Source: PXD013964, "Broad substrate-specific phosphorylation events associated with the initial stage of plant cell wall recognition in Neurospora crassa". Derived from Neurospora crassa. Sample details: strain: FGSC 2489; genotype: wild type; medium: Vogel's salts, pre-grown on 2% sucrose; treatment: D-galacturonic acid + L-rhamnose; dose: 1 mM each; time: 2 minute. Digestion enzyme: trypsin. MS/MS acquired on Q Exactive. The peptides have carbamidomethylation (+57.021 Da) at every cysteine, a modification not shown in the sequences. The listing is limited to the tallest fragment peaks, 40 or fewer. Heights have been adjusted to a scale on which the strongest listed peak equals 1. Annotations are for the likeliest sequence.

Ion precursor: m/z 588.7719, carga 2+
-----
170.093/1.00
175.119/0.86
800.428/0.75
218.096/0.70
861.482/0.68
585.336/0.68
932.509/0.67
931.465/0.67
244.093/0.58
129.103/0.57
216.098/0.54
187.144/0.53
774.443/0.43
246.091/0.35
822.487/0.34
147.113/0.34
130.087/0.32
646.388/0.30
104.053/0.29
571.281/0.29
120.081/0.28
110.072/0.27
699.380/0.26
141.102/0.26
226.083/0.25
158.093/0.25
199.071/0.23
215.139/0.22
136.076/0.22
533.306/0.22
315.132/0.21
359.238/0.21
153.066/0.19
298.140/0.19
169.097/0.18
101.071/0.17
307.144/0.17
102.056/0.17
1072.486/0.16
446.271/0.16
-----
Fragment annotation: y1 at 175.119, y3 at 359.238, y5 at 585.336, y6 at 699.380, y7 at 800.428, y8 at 931.465, b2 at 246.091, y1-NH3 at 158.093, a2 at 218.096, internal-PEA at 298.140, E immonium at 102.056, M immonium at 104.053
Best candidate: NMMTNPEALR (confidence 90%)
Monoisotopic mass: 1175.5427 Da
Precursor error: -11.4 ppm
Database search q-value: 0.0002
From protein: Deubiquitination-protection protein dph1 (NCU03028, Q7SGY8)
Position in protein: 207-216
Observed mass: 1175.529 Da